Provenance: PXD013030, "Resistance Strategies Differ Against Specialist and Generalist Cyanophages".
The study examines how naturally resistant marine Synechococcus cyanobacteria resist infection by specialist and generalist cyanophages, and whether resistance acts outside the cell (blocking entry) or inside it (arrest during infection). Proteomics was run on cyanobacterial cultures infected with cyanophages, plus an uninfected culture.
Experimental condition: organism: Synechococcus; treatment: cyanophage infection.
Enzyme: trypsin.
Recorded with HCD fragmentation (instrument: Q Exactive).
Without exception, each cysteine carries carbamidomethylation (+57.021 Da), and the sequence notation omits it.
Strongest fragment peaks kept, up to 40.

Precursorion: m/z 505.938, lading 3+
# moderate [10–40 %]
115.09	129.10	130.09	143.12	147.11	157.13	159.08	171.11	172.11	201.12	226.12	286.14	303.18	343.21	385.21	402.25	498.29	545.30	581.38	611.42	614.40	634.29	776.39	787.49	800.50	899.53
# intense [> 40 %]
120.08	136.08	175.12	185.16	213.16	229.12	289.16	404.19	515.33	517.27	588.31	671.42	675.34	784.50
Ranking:
- VLVLDEATSALDNR [0.99]
Molecular formula: C64H110N18O24 | Theoretical neutral mass: 1514.7940 Da | Bonds covered: 8 of 13 | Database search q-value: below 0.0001 | Observed mass: 1514.792 Da | Order taken from the database: V1-L2, V3-A7
Fragment assignments: 175.12 y1, 185.16 a2, 213.16 b2, 289.16 y2, 404.19 y3, 517.27 y4, 588.31 y5, 675.34 y6, 776.39 y7
Looks chimeric with: IDLGVLVAGR, charge 2, m/z 506.81; its peaks: 229.12 b2, 303.18 y3, 402.25 y4, 498.29 b5, 515.33 y5, 614.40 y6, 671.42 y7, 784.50 y8, 899.53 y9